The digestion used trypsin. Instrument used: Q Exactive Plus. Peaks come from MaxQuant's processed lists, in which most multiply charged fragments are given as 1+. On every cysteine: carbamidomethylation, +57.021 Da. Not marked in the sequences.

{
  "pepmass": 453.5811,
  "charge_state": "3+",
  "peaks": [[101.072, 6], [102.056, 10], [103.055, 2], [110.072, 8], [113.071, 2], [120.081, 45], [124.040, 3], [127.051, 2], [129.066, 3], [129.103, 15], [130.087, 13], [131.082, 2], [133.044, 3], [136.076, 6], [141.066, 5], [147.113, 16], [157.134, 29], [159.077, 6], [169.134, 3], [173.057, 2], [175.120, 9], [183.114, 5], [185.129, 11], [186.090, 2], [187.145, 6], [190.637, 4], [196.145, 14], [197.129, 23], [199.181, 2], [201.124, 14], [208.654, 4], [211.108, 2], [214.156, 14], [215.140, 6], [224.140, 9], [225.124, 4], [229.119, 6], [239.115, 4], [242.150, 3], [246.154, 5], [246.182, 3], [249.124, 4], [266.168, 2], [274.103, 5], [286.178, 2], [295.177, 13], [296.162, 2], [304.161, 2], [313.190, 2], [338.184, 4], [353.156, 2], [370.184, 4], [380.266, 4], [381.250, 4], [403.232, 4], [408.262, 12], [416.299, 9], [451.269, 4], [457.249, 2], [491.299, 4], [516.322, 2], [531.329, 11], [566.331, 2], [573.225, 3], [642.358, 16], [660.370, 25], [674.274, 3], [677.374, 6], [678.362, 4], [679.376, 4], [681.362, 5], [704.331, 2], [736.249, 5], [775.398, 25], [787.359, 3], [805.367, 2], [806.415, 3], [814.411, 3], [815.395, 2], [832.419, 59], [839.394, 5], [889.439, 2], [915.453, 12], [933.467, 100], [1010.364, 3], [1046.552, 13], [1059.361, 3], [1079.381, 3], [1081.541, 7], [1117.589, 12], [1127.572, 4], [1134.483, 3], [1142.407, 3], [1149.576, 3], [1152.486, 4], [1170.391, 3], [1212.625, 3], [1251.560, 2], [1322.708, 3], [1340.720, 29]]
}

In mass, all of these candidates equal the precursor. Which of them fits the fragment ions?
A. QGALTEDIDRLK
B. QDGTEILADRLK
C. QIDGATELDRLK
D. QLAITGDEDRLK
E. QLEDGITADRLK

Pick D, QLAITGDEDRLK.

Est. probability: 99%
Ions assigned: {"101.072": "a(1)", "102.056": "imm E", "129.103": "y(1)-H2O", "130.087": "y(1)-NH3", "131.082": "int. TG-CO", "141.066": "int. TG-H2O", "147.113": "y(1)", "157.134": "int. LA-CO", "159.077": "int. TG", "173.057": "int. GD", "185.129": "int. LA", "187.145": "int. IT-CO", "197.129": "int. IT-H2O", "208.654": "y(3) 2+", "214.156": "a(2)", "215.140": "int. IT", "224.140": "b(2)-H2O", "225.124": "b(2)-NH3", "242.150": "b(2)", "266.168": "y(4) 2+", "274.103": "int. TGD", "286.178": "int. AIT", "295.177": "b(3)-H2O", "296.162": "b(3)-NH3", "313.190": "b(3)", "408.262": "b(4)-H2O", "416.299": "y(3)", "531.329": "y(4)", "566.331": "b(6)-H2O", "642.358": "y(5)-H2O", "660.370": "y(5)", "681.362": "b(7)-H2O", "775.398": "y(6)", "814.411": "y(7)-H2O", "815.395": "y(7)-NH3", "832.419": "y(7)", "915.453": "y(8)-H2O", "933.467": "y(8)", "1046.552": "y(9)", "1081.541": "b(10)-H2O", "1117.589": "y(10)", "1212.625": "b(11)"}